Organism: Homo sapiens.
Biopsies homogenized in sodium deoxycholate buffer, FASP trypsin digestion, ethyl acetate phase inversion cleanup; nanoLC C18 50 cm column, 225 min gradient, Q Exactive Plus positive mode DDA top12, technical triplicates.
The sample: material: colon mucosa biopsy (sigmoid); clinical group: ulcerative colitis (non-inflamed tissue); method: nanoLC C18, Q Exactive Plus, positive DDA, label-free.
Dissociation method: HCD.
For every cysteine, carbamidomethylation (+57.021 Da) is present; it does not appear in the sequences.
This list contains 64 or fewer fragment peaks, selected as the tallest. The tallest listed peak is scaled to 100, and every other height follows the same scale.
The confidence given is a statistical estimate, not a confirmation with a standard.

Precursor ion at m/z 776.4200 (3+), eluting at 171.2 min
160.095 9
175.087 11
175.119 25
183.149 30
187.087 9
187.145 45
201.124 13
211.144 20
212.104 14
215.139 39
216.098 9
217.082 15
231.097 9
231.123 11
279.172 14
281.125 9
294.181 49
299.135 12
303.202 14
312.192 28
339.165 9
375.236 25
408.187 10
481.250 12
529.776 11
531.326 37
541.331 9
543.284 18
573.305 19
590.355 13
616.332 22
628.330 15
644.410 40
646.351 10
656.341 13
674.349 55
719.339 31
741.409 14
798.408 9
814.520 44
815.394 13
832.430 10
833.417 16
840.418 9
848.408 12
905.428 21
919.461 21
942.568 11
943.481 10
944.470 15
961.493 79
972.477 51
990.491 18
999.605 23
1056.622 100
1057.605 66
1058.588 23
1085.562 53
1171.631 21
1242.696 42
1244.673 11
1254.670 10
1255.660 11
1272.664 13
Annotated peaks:
- 175.119: y1 +R
- 375.236: y3 +SI
- 531.326: y5 +GV
- 644.410: y6 +L
- 814.520: y8 +GL
- 942.568: y9 +Q
- 999.605: y10 +G
- 1056.622: y11 +G
- 1242.696: y12 +W
- 573.305: b5
- 674.349: b6 +T
- 972.477: b9 +PSN
- 1085.562: b10 +L
- 543.284: b10++
- 656.341: b6-H2O
- 840.418: b8-H2O
- 833.417: b16-H2O++
- 646.351: a6
- 281.125: internal-PSN-H2O
- 299.135: internal-PSN
Candidate: RETSVTPSNLWGGQGLLGVSIR [secure, 99%]
Molecular formula: C101H167N31O32
Monoisotopic mass: 2326.2393 Da
Explained intensity: 42%
Bond coverage: 12 of 21
Protein match: Golgi reassembly-stacking protein 2 (GORASP2, Q9H8Y8)
Protein positions: 80-101
Taxon: Homo sapiens
Order not fixed by the main ion series: R1-V5, P7-N9, G15-L16, G18-V19, S20-I21